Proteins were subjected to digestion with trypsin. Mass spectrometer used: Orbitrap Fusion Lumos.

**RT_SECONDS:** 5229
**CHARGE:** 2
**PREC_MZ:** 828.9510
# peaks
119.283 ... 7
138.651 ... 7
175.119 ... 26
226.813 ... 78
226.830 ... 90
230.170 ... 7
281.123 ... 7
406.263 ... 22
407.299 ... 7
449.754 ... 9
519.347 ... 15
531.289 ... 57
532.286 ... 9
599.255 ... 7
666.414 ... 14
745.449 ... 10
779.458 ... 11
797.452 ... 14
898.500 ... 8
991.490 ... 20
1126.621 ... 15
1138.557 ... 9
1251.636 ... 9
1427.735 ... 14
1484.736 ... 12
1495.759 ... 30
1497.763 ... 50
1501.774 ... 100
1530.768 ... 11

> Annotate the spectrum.
y1 175.119, y4 531.289, y8 991.490, y9 1138.557, y10 1251.636, b1 406.263, b2 519.347, b3 666.414, b4 797.452, b5 898.500, b7 1126.621

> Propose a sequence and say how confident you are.
[TMTpro]-TLFMTLDQLDR (prob. 0.99)

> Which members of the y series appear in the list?
y1, y4, y8, y9 and y10.

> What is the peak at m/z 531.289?
The ion y4 gives the peak at m/z 531.289; it corresponds to the last 4 residues (QLDR), charge 1+.